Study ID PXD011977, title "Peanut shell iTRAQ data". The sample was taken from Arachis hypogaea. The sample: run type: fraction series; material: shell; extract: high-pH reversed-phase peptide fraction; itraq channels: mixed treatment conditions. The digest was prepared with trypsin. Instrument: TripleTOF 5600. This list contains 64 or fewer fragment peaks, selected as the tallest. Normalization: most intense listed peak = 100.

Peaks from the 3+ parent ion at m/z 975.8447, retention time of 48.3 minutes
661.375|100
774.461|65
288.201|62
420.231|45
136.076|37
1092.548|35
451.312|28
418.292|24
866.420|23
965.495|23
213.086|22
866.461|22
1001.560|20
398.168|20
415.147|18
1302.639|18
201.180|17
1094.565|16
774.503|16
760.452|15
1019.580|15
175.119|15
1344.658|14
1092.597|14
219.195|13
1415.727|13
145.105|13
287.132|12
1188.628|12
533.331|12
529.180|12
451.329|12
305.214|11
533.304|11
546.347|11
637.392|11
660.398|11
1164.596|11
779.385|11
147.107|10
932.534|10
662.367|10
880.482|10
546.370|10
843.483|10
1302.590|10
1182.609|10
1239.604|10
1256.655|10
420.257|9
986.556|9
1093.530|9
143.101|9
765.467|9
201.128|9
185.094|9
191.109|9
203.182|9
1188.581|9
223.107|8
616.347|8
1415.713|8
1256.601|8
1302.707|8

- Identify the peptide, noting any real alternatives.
  [iTRAQ8plex]-LQDLPDSDNISIAFPDDGAWK[iTRAQ8plex]
Reliability: 99%

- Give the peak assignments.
  418.292 b1+; 451.312 y1+; 546.347 b2+; 637.392 y2+; 661.375 b3+; 765.467 y4+; 774.461 b4+; 880.482 y5+; 986.556 b6+; 1092.548 y7+; 1188.628 b8+; 1239.604 y8+; 1302.639 b9+; 1415.727 b10+